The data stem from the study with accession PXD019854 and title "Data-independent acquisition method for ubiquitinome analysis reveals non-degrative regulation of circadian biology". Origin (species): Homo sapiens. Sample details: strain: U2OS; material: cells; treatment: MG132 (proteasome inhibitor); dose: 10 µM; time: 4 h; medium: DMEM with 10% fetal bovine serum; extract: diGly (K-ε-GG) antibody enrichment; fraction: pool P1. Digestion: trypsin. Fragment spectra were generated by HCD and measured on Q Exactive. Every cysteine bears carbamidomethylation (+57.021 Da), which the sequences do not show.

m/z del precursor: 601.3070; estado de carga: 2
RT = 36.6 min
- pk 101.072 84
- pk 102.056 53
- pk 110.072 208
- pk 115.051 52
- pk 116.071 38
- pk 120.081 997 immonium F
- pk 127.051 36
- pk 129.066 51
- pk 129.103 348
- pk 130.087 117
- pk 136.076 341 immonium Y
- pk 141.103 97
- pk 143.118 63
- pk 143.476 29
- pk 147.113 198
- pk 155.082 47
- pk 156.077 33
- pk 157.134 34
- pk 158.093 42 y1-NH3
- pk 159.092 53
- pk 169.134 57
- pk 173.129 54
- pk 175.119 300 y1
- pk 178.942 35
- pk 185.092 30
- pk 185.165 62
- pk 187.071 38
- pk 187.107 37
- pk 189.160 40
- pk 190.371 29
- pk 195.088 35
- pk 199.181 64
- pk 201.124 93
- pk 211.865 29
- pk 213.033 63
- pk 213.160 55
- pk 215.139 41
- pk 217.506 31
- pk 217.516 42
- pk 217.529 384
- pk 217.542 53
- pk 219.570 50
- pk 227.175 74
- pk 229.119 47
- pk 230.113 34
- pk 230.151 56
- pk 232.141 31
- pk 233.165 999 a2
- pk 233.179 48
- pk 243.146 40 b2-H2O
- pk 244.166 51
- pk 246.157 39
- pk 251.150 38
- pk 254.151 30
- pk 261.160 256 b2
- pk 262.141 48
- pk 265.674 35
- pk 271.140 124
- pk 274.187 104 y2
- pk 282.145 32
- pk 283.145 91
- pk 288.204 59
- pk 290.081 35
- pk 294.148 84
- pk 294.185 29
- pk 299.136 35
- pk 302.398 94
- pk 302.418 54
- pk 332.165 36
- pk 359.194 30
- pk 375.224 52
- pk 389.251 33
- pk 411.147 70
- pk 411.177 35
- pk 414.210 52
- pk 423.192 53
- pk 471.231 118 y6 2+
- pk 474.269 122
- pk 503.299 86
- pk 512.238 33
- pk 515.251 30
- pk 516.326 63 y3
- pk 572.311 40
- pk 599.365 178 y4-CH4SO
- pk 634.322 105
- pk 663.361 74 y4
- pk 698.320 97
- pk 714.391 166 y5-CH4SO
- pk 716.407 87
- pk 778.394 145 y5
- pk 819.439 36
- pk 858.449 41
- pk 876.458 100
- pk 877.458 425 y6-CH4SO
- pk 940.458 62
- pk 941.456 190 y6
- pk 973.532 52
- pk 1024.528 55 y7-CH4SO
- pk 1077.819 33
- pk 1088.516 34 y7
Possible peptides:
1. IFYDM(ox)K(gg)VR (confidence 99%)
PTMs: oxidation on M5 and a diglycine remnant of ubiquitin on K6
Chemical formula: C54H84N14O15S
Error: +2.8 ppm
Bond coverage: 7 of 7
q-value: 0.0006
Protein match: Destrin (DSTN, P60981)
Location: 14-21
Observed mass: 1200.599 Da